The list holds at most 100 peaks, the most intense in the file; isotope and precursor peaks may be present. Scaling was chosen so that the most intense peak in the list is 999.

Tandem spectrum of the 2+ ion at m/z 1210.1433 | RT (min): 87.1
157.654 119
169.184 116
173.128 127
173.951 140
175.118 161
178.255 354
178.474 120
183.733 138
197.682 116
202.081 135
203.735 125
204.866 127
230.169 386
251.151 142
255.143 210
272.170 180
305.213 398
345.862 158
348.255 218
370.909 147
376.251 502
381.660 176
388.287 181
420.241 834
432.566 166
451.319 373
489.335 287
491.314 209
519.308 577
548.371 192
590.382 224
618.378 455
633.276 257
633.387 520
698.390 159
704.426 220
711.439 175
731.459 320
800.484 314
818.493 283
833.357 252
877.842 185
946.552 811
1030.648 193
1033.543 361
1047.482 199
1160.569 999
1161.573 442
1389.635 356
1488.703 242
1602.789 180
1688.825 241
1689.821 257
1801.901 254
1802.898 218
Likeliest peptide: (tmtpro)-DVVLSIVNDLTIAESNC(cam)PR (firm)
Chemical formula: C97[13C]7H176N26[15N]2O35S
Precursor error: -1.2 ppm
Bond coverage: 13 of 18
From protein: Collagen alpha-3(VI) chain (COL6A3, P12111)
Precursor neutral mass: 2418.272 Da
Annotation: 175.118 (y1); 202.081 (internal-SN); 255.143 (y2-NH3); 272.170 (y2); 305.213 (cleaved tag); 420.241 (b1); 491.314 (a2); 519.308 (b2); 590.382 (a3); 618.378 (b3); 633.276 (y5); 731.459 (b4); 800.484 (b5-H2O); 818.493 (b5); 833.357 (y7); 1030.648 (b7); 1047.482 (y9); 1160.569 (y10); 1161.573 (y10 13C); 1389.635 (y12); 1488.703 (y13); 1688.825 (y15); 1689.821 (y15 13C); 1801.901 (y16); 1802.898 (y16 13C)

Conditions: The sample derives from Homo sapiens. Conditions of this sample: strain: IMR-90; material: lung fibroblast culture supernatant (secretome); method: TMT multiplexed, Orbitrap Fusion Lumos; extract: tryptic peptides. The proteins underwent trypsin digestion.